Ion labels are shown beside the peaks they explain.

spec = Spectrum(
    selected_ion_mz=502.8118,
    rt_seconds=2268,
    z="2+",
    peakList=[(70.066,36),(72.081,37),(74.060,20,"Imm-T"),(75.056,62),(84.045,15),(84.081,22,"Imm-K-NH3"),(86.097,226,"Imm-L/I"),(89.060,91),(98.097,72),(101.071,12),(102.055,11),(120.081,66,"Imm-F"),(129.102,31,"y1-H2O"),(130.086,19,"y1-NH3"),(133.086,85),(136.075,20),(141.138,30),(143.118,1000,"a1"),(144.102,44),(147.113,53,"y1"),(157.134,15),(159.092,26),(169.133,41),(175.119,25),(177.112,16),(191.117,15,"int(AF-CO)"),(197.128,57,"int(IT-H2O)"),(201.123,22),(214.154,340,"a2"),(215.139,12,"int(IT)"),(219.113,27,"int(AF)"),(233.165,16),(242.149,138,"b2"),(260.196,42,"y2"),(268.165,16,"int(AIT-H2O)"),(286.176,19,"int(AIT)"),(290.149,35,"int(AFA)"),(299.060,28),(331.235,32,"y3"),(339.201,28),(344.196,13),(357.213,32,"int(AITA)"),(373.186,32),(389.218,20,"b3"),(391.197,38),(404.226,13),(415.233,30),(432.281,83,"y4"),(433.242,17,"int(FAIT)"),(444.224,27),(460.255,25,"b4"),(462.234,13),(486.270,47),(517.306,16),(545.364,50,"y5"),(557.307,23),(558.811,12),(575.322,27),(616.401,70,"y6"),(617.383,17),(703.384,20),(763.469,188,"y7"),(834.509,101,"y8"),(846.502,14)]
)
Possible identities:
1. (cam)-IAFAITAIK, 85%
Modifications: carbamidomethylation on the N-terminus | Calculated mass: 1003.6066 Da | Precursor mass error: +2.4 ppm | Backbone bonds with an ion: 8 of 8 | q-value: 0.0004 | Protein match: Small ribosomal subunit protein uS13 (RPS18, P62269) | Location: 26-34 | Neutral mass: 1003.609 Da | Order not fixed by the main ion series: none

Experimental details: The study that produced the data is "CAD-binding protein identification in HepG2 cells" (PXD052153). The sample under study is from Homo sapiens. The sample: strain: HepG2; material: cell lysate; genotype: stable expression of FLAG-tagged CAD; treatment: pull-down with bait FLAG-CAD; extract: anti-FLAG M2 affinity purification, on-bead tryptic digest. The digestion used trypsin. Acquisition details: instrument Q Exactive, fragmentation HCD.